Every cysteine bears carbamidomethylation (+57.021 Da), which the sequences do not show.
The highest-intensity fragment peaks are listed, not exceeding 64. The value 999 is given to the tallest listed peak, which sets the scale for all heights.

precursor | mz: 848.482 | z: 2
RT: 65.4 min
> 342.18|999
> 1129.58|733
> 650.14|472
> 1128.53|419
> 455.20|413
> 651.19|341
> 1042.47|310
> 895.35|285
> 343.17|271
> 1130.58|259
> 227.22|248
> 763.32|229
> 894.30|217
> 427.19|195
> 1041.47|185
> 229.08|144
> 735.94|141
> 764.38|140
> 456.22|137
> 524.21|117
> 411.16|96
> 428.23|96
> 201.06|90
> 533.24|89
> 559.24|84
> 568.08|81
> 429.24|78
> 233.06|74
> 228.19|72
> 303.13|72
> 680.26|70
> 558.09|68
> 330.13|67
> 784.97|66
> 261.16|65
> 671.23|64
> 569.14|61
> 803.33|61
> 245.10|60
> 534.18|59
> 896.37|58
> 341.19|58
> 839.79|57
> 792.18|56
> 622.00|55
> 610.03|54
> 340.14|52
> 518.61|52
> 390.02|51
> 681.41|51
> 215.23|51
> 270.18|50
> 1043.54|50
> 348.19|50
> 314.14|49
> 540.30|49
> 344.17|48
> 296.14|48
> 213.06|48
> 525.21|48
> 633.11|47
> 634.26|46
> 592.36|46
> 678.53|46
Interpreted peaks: 303.13 (y2); 650.14 (y5); 763.32 (y6); 894.30 (y7); 1041.47 (y8); 1128.53 (y9); 227.22 (b2); 342.18 (b3); 455.20 (b4); 568.08 (b5); 314.14 (a3); 427.19 (a4); 540.30 (a5); 456.22 (b4 isotope); 764.38 (y6 isotope)
Putative peptide: LIDLLSFMLPSYKR
P(correct): 0.99
Runners-up: none in contention
Formula: C80H130N18O20S
Calculated mass: 1694.9429 Da
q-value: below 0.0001
Source protein: Nucleotide-binding protein YvcJ (yvcJ, O06973)
Residues: 233-246
Protein's organism: Bacillus subtilis
Precursor neutral mass: 1694.949 Da
Order not shown by the fragments: P10-Y12, K13-R14

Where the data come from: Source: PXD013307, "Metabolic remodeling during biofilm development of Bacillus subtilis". The sample material stems from Bacillus subtilis subsp. subtilis NCIB 3610 = ATCC 6051 = DSM 10. The sample: strain: NCIB 3610; material: pellicle biofilm cells; time: 28 h. Proteins were subjected to digestion with trypsin. Spectra were acquired by HCD fragmentation. The fragment scans are low resolution (about ±0.5 m/z).